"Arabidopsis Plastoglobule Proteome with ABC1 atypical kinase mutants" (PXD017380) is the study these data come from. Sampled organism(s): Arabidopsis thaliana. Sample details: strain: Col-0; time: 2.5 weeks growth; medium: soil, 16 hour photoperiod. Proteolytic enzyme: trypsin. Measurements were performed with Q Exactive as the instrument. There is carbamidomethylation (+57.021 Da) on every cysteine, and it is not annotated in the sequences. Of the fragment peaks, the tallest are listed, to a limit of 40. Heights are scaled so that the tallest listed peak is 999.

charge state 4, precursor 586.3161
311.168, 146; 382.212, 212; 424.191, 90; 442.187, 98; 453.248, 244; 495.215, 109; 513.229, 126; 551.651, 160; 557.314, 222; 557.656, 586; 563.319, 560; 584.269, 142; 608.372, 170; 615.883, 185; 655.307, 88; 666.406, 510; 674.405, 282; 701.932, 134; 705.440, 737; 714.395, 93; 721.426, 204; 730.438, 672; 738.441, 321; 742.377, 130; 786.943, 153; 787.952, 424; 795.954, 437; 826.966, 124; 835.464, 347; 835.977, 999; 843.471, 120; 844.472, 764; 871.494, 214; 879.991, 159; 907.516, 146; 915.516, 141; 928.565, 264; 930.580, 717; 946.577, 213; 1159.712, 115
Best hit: DSPAAAAAP(+15.99)DGATATKPKPPPIGPK [0.70]
Precursor neutral mass: 2341.235 Da
Peak labels: 608.372 -> y6, 705.440 -> y7, 930.580 -> y9, 1159.712 -> y11, 615.883 -> y12++, 666.406 -> y13++, 701.932 -> y14++, 730.438 -> y15++, 787.952 -> y16++, 844.472 -> y17++, 563.319 -> y17+++, 879.991 -> y18++, 915.516 -> y19++, 442.187 -> b5, 513.229 -> b6, 584.269 -> b7, 655.307 -> b8, 721.426 -> y15-H2O++, 835.464 -> y17-H2O++, 871.494 -> y18-NH3++, 495.215 -> b6-H2O, 382.212 -> PAAAA internal, 453.248 -> PAAAAA internal